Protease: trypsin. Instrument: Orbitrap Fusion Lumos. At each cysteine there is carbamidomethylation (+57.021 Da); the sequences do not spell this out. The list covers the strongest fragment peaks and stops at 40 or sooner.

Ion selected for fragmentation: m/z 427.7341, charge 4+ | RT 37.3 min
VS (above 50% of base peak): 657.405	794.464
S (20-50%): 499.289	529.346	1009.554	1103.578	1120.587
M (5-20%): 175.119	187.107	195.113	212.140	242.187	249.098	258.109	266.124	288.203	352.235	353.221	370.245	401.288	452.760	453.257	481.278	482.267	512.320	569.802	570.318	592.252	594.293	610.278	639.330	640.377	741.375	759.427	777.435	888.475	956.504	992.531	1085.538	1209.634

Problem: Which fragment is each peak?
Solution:
y1 175.119
y2 288.203
y3 401.288
y4 529.346
y5 657.405
y6 794.464
y8 1009.554
y9++ 569.802
y10 1209.634
b2 242.187
b3 370.245
b4 499.289
y4-NH3 512.320
y5-NH3 640.377
y6-NH3 777.435
y7-NH3++ 453.257
y8-NH3 992.531
y9-H2O 1120.587
b3-H2O 352.235
b3-NH3 353.221
b4-H2O 481.278
internal-QE 258.109
internal-QH 266.124

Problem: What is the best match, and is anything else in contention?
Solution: {"KLQEAESQHQQLLR": "99%"}

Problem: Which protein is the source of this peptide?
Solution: Tektin (g.23911, A0A1B6GN08, Cuerna arida), residues 453 to 466.

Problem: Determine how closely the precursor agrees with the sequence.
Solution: Expected m/z 427.7339; deviation +0.5 ppm.